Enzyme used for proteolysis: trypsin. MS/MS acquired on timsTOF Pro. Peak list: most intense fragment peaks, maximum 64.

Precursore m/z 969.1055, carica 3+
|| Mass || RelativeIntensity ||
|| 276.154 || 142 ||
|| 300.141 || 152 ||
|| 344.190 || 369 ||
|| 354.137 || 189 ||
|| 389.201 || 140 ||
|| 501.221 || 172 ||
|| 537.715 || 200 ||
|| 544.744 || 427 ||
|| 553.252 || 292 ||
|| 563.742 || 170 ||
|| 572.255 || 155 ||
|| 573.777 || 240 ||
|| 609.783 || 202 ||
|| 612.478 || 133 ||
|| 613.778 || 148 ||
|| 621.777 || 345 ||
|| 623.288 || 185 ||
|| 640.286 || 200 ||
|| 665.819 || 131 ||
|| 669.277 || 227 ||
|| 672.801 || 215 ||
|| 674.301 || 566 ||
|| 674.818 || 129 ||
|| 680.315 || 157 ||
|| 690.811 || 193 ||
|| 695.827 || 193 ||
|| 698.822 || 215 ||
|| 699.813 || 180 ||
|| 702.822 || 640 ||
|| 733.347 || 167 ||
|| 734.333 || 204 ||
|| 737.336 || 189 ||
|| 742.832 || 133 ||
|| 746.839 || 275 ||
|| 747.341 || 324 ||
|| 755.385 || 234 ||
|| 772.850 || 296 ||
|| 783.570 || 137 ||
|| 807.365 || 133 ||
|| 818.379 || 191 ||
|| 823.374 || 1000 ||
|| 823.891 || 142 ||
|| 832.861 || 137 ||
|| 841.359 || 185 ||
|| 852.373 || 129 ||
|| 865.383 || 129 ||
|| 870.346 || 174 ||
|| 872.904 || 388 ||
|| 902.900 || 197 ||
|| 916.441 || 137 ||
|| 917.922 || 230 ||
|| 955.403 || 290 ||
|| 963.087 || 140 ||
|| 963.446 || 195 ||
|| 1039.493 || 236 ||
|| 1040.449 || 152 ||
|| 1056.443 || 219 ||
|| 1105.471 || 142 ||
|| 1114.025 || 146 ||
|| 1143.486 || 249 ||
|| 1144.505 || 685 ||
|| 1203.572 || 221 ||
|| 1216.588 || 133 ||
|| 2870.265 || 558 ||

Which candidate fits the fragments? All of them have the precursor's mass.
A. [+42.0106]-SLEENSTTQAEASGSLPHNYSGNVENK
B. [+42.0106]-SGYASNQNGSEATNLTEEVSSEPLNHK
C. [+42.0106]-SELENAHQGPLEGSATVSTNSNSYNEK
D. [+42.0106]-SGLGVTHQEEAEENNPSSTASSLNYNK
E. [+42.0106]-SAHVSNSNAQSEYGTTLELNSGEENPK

[+42.0106]-SELENAHQGPLEGSATVSTNSNSYNEK, choice C. Matched fragment ions of the b and y series: 1 for A, 0 for B, 15 for C, 0 for D and 1 for E.

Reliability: firm, 99%
Labelled peaks: 823.374 -> b7 | 702.822 -> b13 2+ | 674.301 -> b12 2+ | 544.744 -> b10-NH3 2+ | 872.904 -> b17-H2O 2+ | 621.777 -> y11 2+ | 772.850 -> b15-H2O 2+ | 553.252 -> y4 | 955.403 -> y8 | 1143.486 -> y10 | 669.277 -> b6-NH3 | 1056.443 -> y9 | 698.822 -> y13-H2O 2+ | 609.783 -> b11 2+ | 640.286 -> y5 | 963.446 -> parent-NH3 3+ | 737.336 -> b14-H2O 2+ | 841.359 -> y7 | 501.221 -> b4 | 563.742 -> y10-NH3 2+ | 572.255 -> y10 2+ | 276.154 -> y2 | 1105.471 -> b10 | 389.201 -> TVST internal | 963.087 -> parent-H2O 3+ | 916.441 -> b18-H2O 2+ | 742.832 -> y14-NH3 2+